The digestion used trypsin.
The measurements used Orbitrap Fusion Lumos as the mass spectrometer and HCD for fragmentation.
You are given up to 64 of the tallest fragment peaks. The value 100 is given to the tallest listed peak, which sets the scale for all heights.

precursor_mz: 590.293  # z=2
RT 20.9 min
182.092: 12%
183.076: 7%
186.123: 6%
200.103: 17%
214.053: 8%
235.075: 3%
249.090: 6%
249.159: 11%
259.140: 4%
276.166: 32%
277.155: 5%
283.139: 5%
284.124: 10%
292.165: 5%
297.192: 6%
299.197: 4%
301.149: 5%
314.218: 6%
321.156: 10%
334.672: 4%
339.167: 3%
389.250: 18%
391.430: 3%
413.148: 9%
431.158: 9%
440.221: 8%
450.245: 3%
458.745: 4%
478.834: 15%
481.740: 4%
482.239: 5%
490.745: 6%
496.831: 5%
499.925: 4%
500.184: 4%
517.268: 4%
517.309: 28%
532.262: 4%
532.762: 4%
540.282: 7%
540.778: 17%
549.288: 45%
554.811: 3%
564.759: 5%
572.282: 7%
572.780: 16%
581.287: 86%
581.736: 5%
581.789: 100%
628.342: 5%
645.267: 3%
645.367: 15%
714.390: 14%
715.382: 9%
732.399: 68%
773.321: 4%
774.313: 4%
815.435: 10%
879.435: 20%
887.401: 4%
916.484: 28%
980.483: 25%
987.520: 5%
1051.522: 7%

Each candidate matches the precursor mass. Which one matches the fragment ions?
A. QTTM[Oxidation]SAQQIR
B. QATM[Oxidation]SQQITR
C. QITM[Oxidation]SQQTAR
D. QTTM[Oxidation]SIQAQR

Option B. Match counts for b and y ions: 1 for A, 12 for B, 1 for C and 1 for D.

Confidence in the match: 99%
Matched peaks:
| m/z | ion |
|---|---|
| 581.789 | precursor-H2O++ iso1 |
| 581.287 | precursor-H2O++ |
| 732.399 | y6+ |
| 276.166 | y2+ |
| 517.309 | y4+ |
| 916.484 | y8-CH4SO+ |
| 980.483 | y8+ |
| 879.435 | y7+ |
| 389.250 | y3+ |
| 200.103 | b2+ |
| 645.367 | y5+ |
| 714.390 | y6-H2O+ |
| 182.092 | b2-H2O+ |
| 815.435 | y7-CH4SO+ |
| 284.124 | b3-NH3+ |
| 431.158 | b4-NH3+ |
| 440.221 | y7++ |
| 183.076 | b2-NH3+ |
| 1051.522 | y9+ |
| 249.090 | internal-TM[Oxidation] |
| 490.745 | y8++ |
| 628.342 | y5-NH3+ |
| 283.139 | b3-H2O+ |
| 987.520 | y9-CH4SO+ |
| 301.149 | b3+ |
| 259.140 | y2-NH3+ |
| 458.745 | y8-CH4SO++ |
| 773.321 | b7-H2O+ |
| 774.313 | b7-NH3+ |
| 481.740 | y8-H2O++ |
| 235.075 | internal-M[Oxidation]S |
| 645.267 | b6-H2O+ |